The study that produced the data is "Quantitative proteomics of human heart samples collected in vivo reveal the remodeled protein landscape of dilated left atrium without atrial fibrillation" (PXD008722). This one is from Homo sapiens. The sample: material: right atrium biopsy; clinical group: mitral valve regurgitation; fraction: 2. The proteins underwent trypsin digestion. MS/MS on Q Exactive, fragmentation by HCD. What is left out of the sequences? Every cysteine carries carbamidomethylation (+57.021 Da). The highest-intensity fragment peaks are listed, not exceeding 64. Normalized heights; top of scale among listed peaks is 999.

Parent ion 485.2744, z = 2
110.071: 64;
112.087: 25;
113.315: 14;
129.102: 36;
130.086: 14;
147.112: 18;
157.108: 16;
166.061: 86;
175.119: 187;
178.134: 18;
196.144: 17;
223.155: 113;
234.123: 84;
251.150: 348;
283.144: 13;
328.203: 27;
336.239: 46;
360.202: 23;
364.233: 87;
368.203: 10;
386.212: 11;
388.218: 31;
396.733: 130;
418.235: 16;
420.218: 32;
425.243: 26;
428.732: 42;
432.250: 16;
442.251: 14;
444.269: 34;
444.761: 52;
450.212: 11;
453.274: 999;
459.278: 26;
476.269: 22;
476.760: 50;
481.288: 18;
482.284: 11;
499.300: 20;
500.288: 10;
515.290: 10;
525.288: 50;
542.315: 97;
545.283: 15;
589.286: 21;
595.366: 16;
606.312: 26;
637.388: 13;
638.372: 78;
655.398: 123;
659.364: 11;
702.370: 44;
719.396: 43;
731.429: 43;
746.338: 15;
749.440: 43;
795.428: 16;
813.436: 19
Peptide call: LHIM[+15.9949]AGRR (prob. 99%)
PTMs: oxidation on M4
Elemental formula: C40H72N16O10S
Monoisotopic mass: 968.5338 Da
Share of listed intensity explained: 76%
Bonds covered: 5 of 7
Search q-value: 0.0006
Protein: Hemopexin (HPX, P02790)
Position in protein: 372-379
Residues the ladder does not order: A5-R7
Peak assignments: immonium H = 110.071 | immonium R-NH3 = 112.087 | y1-H2O = 157.108 | y1 = 175.119 | a2 = 223.155 | b2 = 251.150 | y6-CH4SO^2 = 328.203 | a3 = 336.239 | y6^2 = 360.202 | b3 = 364.233 | y7-CH4SO^2 = 396.733 | y7-NH3^2 = 420.218 | y7^2 = 428.732 | y4-NH3 = 442.251 | precursor-CH4SO^2 = 453.274 | y4 = 459.278 | precursor-H2O^2 = 476.269 | precursor-NH3^2 = 476.760 | y5-CH4SO = 542.315 | y5-NH3 = 589.286 | y5 = 606.312 | y6-CH4SO = 655.398 | y6-NH3 = 702.370 | y6 = 719.396 | b7-CH4SO = 731.429 | b7 = 795.428